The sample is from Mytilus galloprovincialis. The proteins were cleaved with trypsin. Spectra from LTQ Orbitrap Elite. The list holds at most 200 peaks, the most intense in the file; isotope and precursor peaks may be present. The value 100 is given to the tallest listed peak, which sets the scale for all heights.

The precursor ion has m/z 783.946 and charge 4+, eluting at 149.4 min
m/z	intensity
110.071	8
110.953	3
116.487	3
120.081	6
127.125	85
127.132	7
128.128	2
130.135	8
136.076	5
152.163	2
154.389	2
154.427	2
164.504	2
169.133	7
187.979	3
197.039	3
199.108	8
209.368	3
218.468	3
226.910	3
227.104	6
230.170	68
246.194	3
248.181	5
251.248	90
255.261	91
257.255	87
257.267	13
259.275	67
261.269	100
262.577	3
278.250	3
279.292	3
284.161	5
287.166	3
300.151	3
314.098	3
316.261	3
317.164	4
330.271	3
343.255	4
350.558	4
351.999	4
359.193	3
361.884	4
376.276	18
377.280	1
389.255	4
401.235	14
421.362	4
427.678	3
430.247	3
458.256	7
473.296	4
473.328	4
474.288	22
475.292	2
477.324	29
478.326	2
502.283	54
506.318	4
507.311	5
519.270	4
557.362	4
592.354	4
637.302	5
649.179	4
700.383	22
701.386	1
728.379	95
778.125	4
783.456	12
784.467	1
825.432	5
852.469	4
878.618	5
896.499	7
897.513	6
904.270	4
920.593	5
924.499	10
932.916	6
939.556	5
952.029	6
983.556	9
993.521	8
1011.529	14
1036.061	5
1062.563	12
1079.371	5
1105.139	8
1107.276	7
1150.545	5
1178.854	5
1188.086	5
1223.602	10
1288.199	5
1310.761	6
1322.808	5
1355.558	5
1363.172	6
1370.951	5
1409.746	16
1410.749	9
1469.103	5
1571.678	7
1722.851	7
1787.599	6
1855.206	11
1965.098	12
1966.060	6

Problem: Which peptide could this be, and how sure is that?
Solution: (+229.16)-GNTPEPVSPDELK(+229.16)DVFK(+229.16)DTK(+229.16)
Certainty: 0.99
Lower-ranked matches: none

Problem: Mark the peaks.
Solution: F immonium 120.081, reporter ion 127.125, reporter ion 127.132, reporter ion 128.128, reporter ion 130.135, whole tag 230.170, int(PVS) 284.161, y1 376.276, y1 13C 377.280, b2 401.235, a3 474.288, a3 13C 475.292, y2 477.324, y2 13C 478.326, b3 502.283, y3 592.354, a5 700.383, a5 13C 701.386, b5 728.379, b6 825.432, a7 896.499, b7 924.499, b8-H2O 993.521, b8 1011.529, y13++ 1105.139, b10 1223.602, y7 1310.761